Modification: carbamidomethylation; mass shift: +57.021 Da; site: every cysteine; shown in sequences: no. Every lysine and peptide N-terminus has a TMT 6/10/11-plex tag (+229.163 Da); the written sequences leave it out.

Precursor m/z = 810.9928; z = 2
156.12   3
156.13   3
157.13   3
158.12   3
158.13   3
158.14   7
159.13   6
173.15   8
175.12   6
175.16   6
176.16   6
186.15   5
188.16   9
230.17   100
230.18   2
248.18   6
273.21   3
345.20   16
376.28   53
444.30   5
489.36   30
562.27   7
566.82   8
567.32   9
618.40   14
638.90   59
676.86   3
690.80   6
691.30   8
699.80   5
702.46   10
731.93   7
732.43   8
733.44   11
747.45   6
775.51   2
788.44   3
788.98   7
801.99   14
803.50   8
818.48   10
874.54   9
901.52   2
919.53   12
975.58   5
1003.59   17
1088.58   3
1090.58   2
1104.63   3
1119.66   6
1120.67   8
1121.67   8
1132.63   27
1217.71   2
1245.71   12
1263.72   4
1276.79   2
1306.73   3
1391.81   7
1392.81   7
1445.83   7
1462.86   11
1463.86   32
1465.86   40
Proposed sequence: DKTAEEIK
Probability: 0.99
Modifications: only the fixed ones; Elemental formula: C63[13C]12H128N13[15N]3O22; Monoisotopic mass: 1619.9703 Da; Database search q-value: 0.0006; Protein: ATP synthase mitochondrial F1 complex assembly factor 1 (Atpaf1, Q811I0); Neutral mass: 1619.971 Da
Peak assignments:
156.12   3 "none"
156.13   3 "none"
157.13   3 "none"
158.12   3 "none"
158.13   3 "none"
158.14   7 "none"
159.13   6 "none"
173.15   8 "none"
175.12   6 "none"
175.16   6 "none"
176.16   6 "none"
186.15   5 "none"
188.16   9 "none"
230.17   100 "tag ion"
230.18   2 "none"
248.18   6 "none"
273.21   3 "none"
345.20   16 "b1"
376.28   53 "y1"
444.30   5 "none"
489.36   30 "y2"
562.27   7 "none"
566.82   8 "b6(2+)"
567.32   9 "b6(2+) M+1"
618.40   14 "y3"
638.90   59 "y7(2+)"
676.86   3 "none"
690.80   6 "none"
691.30   8 "none"
699.80   5 "none"
702.46   10 "b2"
731.93   7 "none"
732.43   8 "none"
733.44   11 "none"
747.45   6 "y4"
775.51   2 "a3"
788.44   3 "none"
788.98   7 "none"
801.99   14 "precursor-H2O(2+)"
803.50   8 "b3"
818.48   10 "y5"
874.54   9 "b4"
901.52   2 "y6-H2O"
919.53   12 "y6"
975.58   5 "a5"
1003.59   17 "b5"
1088.58   3 "none"
1090.58   2 "none"
1104.63   3 "a6"
1119.66   6 "none"
1120.67   8 "none"
1121.67   8 "none"
1132.63   27 "b6"
1217.71   2 "a7"
1245.71   12 "b7"
1263.72   4 "none"
1276.79   2 "y7"
1306.73   3 "none"
1391.81   7 "none"
1392.81   7 "none"
1445.83   7 "none"
1462.86   11 "none"
1463.86   32 "none"
1465.86   40 "none"

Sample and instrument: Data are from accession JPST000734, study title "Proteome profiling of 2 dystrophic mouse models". Sampled organism(s): Mus musculus. Sample details: strain: C57BL/6 background; material: tibialis anterior muscle; health: mixed: healthy and Duchenne muscular dystrophy models; time: 16 weeks of age; multiplexed genotypes: wild type, mdx, mdx52 (3 mice each); fraction: IEF fraction 60. Enzyme used for proteolysis: trypsin. Mass spectrometer: Q Exactive. Fragmentation method: HCD.